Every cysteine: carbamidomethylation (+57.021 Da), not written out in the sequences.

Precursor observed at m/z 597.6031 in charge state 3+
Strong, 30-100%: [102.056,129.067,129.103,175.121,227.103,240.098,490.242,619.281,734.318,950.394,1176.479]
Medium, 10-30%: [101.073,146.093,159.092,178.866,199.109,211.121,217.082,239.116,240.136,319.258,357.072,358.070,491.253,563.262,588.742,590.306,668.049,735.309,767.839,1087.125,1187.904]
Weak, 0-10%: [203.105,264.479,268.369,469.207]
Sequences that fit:
- QQTEKPESEDEWER (99%)
Chemical formula: C74H111N21O31
Theoretical neutral mass: 1789.7755 Da
Error: +6.7 ppm
Matched intensity: 61%
Observed mass: 1789.787 Da
Order not shown by the fragments: T3-K5, P6-E7, S8-E9, W12-E13
Explained peaks: 101.073 -> a1; 102.056 -> imm E; 159.092 -> imm W; 175.121 -> y1; 199.109 -> internal PE-CO; 217.082 -> internal ES; 227.103 -> internal PE; 239.116 -> b2-H2O; 240.098 -> b2-NH3; 469.207 -> b4-H2O; 490.242 -> y3; 588.742 -> y9²⁺; 619.281 -> y4; 734.318 -> y5; 735.309 -> b12-H2O²⁺; 767.839 -> y12²⁺; 950.394 -> y7; 1176.479 -> y9

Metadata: Derived from Homo sapiens. Sample conditions: strain: HMEC; material: cell line. The enzyme used for digestion was trypsin. The fragments were produced by HCD.